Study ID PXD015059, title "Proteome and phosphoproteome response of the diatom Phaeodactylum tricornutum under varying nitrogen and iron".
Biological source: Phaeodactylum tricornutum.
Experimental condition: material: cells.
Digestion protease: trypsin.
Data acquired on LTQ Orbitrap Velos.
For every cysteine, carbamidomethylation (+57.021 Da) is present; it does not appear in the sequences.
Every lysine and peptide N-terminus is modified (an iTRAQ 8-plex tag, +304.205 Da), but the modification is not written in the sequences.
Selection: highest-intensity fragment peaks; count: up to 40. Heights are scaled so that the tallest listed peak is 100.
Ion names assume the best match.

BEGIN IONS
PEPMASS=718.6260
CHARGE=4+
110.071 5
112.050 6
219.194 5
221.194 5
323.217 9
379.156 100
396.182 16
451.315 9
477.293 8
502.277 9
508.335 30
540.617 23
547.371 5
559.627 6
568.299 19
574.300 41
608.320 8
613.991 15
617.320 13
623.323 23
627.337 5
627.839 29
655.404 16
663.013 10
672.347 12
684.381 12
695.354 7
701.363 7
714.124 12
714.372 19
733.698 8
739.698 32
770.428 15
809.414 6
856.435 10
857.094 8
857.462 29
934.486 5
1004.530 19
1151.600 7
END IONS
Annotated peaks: {"y1": 451.32, "y2": 508.34, "y3": 655.40, "y4": 770.43, "y5": 857.46, "y6": 1004.53, "y7": 1151.60, "y11(2+)": 809.41, "b3(2+)": 477.29, "b6(2+)": 627.84, "b7(2+)": 684.38, "b8(3+)": 502.28, "b9(3+)": 540.62, "b10(3+)": 574.30, "b11(2+)": 934.49, "b11(3+)": 623.32, "b12(3+)": 672.35, "b13(3+)": 701.36, "b14(3+)": 739.70, "precursor-H2O(4+)": 714.12, "precursor-NH3(4+)": 714.37, "H immonium": 110.07}
Top candidate: KTDADDIHDTFFSDFGK
Probability correct: 99%
Elemental formula: C108[13C]21H195N30[15N]3O40
Theoretical neutral mass: 2870.4855 Da
Explained intensity: 59%
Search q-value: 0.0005
Protein: Nop domain-containing protein (PHATRDRAFT_19552, B7FW92)
Location: 24-40
Organism: Phaeodactylum tricornutum
Precursor neutral mass: 2870.475 Da
Order not fixed by the main ion series: K1-D3, A4-D6